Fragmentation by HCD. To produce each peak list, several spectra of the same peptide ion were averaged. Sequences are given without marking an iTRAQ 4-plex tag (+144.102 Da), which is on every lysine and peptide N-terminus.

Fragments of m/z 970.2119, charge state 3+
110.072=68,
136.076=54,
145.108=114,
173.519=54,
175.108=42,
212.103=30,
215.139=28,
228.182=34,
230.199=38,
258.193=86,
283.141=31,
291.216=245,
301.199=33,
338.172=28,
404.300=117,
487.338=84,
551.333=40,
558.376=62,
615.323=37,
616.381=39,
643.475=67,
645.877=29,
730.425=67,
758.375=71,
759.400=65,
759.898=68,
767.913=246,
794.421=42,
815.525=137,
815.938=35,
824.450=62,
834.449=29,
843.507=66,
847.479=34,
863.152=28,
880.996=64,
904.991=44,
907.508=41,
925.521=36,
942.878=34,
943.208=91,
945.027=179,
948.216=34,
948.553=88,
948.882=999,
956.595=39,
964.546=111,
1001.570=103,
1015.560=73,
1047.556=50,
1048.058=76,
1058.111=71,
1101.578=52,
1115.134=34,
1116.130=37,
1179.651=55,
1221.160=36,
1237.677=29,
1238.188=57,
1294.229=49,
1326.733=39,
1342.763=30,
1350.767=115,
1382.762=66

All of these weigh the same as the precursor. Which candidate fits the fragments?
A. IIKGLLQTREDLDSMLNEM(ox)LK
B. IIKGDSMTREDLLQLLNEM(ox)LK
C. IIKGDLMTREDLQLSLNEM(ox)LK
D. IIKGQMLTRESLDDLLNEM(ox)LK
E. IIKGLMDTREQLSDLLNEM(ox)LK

Chosen: B (IIKGDSMTREDLLQLLNEM(ox)LK). Matches among the b and y ions: 11 for A, 18 for B, 14 for C, 12 for D and 13 for E.

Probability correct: 0.99
Explained peaks: parent-CH4SO 3+ at 948.882, b11 2+ at 767.913, y1 at 291.216, b14 2+ at 945.027, b5 at 815.525, y2 at 404.300, intact tag at 145.108, parent-NH3 3+ at 964.546, b15 2+ at 1001.570, b1 at 258.193, y3-CH4SO at 487.338, y16 2+ iso1 at 1048.058, y16-CH4SO 2+ at 1015.560, b16 2+ at 1058.111, b11-NH3 2+ iso1 at 759.898, b3 at 643.475, y5-CH4SO at 730.425, y6-CH4SO at 843.507, b11-NH3 2+ at 759.400, b13 2+ at 880.996, b12 2+ at 824.450, b18 2+ at 1179.651, y16 2+ at 1047.556, y5 at 794.421, y6 at 907.508, y3 at 551.333, y7-CH4SO at 956.595, y4-CH4SO at 616.381, a1 at 230.199, b12-NH3 2+ at 815.938, b17 2+ at 1115.134, b9 2+ at 645.877